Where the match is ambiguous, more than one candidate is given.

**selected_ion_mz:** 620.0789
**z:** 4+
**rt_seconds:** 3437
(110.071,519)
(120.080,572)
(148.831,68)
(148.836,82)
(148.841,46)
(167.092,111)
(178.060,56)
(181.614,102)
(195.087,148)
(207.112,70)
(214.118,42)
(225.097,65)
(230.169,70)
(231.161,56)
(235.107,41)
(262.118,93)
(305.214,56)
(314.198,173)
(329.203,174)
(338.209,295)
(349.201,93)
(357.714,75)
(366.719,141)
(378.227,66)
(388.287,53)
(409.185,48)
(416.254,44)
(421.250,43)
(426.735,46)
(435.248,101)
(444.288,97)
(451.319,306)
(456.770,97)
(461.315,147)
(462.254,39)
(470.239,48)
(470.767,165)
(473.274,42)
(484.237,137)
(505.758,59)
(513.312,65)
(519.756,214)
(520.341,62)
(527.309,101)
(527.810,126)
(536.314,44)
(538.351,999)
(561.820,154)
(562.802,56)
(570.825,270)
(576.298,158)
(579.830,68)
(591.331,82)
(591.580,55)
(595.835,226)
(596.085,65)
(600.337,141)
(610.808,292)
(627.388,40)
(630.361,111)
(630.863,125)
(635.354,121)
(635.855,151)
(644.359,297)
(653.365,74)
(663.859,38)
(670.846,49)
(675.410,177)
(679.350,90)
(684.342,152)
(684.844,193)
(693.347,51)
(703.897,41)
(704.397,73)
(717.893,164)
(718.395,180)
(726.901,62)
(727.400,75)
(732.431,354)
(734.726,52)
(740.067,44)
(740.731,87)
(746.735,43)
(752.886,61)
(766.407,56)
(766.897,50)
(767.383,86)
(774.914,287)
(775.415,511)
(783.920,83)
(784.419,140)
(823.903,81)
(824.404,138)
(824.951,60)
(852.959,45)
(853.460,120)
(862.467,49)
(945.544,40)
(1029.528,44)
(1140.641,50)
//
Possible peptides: {"[TMTpro]-RPS[Phospho]QNAISFFNVGHSK[TMTpro]": "99%"}
Modified residues: a TMTpro tag on the N-terminus, phosphorylation on S3 and a TMTpro tag on K16 | Elemental formula: C95[13C]14H172N27[15N]4O32P | Monoisotopic mass: 2476.2873 Da | Cleavages seen: 11 of 15 | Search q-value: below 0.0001 | Precursor neutral mass: 2476.286 Da
Fragment annotation: {"y2": 538.351, "imm. F": 120.080, "imm. H": 110.071, "b11-H3PO4++ M+1": 775.415, "y4": 732.431, "y1": 451.319, "b9-H3PO4++": 644.359, "y3++": 338.209, "b8-H2O++": 610.808, "b11-H3PO4++": 774.914, "b8-H3PO4++": 570.825, "b6++": 519.756, "b9-H2O++ M+1": 684.844, "b10-H3PO4++ M+1": 718.395, "y3": 675.410, "y3-H2O++": 329.203, "b3-H3PO4++": 314.198, "b6-H3PO4++": 470.767, "b10-H3PO4++": 717.893, "b7++": 576.298, "b9-H2O++": 684.342, "GH internal": 195.087, "b1": 461.315, "y4++": 366.719, "b11++ M+1": 824.404, "b5++": 484.237, "b7-H3PO4++ M+1": 527.810, "GH-CO internal": 167.092, "b7-H3PO4++": 527.309, "b5-H3PO4++": 435.248, "FN internal": 262.118, "b11++": 823.903, "y4-H2O++": 357.714, "SF-CO internal": 207.112, "b4-H3PO4++": 378.227, "HS internal": 225.097, "y2-H2O": 520.341, "intact tag": 305.214, "b1++": 231.161, "b9++": 693.347, "b8-H3PO4": 1140.641, "FFN internal": 409.185, "b13-H3PO4++": 852.959, "y5++": 416.254, "NV internal": 214.118, "y6++": 473.274, "SF internal": 235.107, "b3-H3PO4": 627.388, "y6": 945.544, "y9++": 663.859}

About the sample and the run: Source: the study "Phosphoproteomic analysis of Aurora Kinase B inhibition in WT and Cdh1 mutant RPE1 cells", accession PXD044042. The sample comes from Homo sapiens. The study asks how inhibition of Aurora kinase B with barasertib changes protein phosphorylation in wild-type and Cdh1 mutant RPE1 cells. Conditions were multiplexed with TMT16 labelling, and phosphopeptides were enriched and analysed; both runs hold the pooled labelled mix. Protease used: trypsin. Data were collected with HCD fragmentation on Orbitrap Eclipse.